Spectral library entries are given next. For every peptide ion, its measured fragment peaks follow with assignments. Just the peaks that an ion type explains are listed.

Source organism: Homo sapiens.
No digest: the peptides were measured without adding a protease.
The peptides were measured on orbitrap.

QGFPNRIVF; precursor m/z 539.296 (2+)
120.081  999 imm F
166.086  270 y1
168.077  196 b2-H2O
169.061  51 b2-NH3
212.103  43 int. PN
315.145  76 b3-H2O
316.129  90 b3-NH3
333.156  60 b3
341.675  94 b6-H2O^2
368.204  95 int. PNR
373.222  45 y6^2
481.289  43 int. PNRI
580.357  88 int. PNRIV
648.382  87 y5
683.326  118 b6-NH3
745.435  665 y6
795.426  70 b7-H2O
892.504  130 y7
949.526  110 y8
Match probability: 99%

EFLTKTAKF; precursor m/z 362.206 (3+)
120.081  999 imm F
166.086  137 y1
249.124  64 a2
277.155  28 y2-NH3
283.177  34 int. KTA-H2O
289.171  35 y5-NH3^2
294.181  131 y2
297.684  53 y5^2
301.187  51 int. KTA
331.198  26 int. TKT
339.202  28 y6-H2O^2
348.208  61 y6^2
365.218  47 y3
402.234  42 int. TKTA
404.749  27 y7^2
429.282  44 int. KTAK
448.255  42 y4-H2O
466.266  174 y4
594.361  131 y5
695.411  80 y6
Match probability: 99%

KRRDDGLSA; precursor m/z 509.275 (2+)
159.076  16 y2-H2O
177.087  100 y2
356.181  18 b6-NH3^2
421.236  31 b7^2
445.229  13 y8^2
464.751  22 b8^2
500.270  35 parent-H2O^2
539.305  38 b4-NH3
556.331  98 b4
654.334  95 b5-NH3
671.362  417 b5
711.353  82 b6-NH3
728.379  76 b6
733.346  20 y7
824.436  144 b7-NH3
910.485  48 b8-H2O
1017.543  999 parent
Match probability: 99%

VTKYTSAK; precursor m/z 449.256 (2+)
129.102  999 y1-H2O
130.086  291 y1-NH3
136.076  349 imm Y
147.113  246 y1
173.128  135 a2
201.123  63 b2
218.150  61 y2
305.182  82 y3
349.197  39 y6^2
406.229  103 y4
551.281  69 y5-H2O
569.293  309 y5
680.362  36 b6
697.388  156 y6
798.435  153 y7
Match probability: 99%

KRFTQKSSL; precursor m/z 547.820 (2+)
120.081  85 imm F
132.102  261 y1
147.076  117 int. SS-CO
175.071  211 int. SS
201.123  81 y2-H2O
219.134  318 y2
268.177  102 b2-NH3
285.204  78 b2
386.726  148 b6-NH3^2
505.324  75 a4
515.309  103 b4-H2O
516.293  55 b4-NH3
533.318  167 b4
633.383  232 a5
644.350  181 b5-NH3
661.377  627 b5
772.448  148 b6-NH3
789.473  999 b6
848.506  65 a7
858.490  205 b7-H2O
876.508  628 b7
945.525  187 b8-H2O
963.537  302 b8
Match probability: 99%